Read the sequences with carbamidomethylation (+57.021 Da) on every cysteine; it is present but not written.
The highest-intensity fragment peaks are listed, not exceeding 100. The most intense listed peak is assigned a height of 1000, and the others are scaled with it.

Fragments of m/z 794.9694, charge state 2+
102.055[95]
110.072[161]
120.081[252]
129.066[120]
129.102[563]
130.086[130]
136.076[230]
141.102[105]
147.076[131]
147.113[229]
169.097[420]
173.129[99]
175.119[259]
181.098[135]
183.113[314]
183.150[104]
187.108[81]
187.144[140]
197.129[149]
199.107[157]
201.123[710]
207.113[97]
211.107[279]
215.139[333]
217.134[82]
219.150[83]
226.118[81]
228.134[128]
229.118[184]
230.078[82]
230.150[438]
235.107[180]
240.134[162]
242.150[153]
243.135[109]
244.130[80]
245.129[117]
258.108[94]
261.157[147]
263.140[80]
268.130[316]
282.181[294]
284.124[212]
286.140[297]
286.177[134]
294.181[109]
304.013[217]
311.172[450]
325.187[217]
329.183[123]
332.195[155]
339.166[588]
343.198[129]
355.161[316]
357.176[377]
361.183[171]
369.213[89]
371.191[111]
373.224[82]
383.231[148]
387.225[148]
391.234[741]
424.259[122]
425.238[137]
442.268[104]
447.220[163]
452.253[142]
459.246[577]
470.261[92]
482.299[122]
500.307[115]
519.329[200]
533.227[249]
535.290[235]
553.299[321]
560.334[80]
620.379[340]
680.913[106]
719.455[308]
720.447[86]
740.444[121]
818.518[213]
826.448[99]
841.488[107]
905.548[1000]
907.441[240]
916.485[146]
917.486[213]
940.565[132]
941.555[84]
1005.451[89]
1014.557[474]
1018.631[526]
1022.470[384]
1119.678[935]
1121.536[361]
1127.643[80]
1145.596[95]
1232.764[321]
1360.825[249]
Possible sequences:
* EVGALTISVVTKPFK (very high)
Theoretical neutral mass: 1587.9236 Da | Error: +0.4 ppm | Explained intensity: 55% | Bonds covered: 12 of 14 | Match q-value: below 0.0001 | Protein: Cell division protein FtsZ (ftsZ, A0AAI8QHS6) | Precursor neutral mass: 1587.924 Da
Annotated peaks: y8 at 905.55 | y10 at 1119.68 | y3 at 391.23 | a2 at 201.12 | b4-H2O at 339.17 | y1-H2O at 129.10 | y9 at 1018.63 | int. TK at 230.15 | int. SV-H2O at 169.10 | b4 at 357.18 | y5 at 620.38 | int. LT at 215.14 | b6-H2O at 553.30 | y11 at 1232.76 | b3-H2O at 268.13 | b3 at 286.14 | b2-H2O at 211.11 | immonium F at 120.08 | y13 at 1360.83 | y1 at 147.11 | y7 at 818.52 | y4 at 519.33 | b2 at 229.12 | int. GAL at 242.15 | int. LT-H2O at 197.13 | int. SVVT at 387.23 | b5-H2O at 452.25 | int. LT-CO at 187.14 | int. ALT at 286.18 | y1-NH3 at 130.09 | int. GALT at 343.20 | int. VGA at 228.13 | a4 at 329.18 | int. GA at 129.07 | int. PF at 245.13 | y2 at 294.18 | y13^2+ at 680.91 | a5 at 442.27 | a1 at 102.06 | b5 at 470.26 | int. PF-CO at 217.13 | y3-H2O at 373.22 | int. SV at 187.11

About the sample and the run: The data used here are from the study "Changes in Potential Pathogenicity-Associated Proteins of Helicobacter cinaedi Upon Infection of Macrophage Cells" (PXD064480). Species: Helicobacter cinaedi CCUG 18818 = ATCC BAA-847. Conditions of this sample: strain: ATCC BAA-847. Protein cleavage by trypsin. Instrument | Q Exactive HF.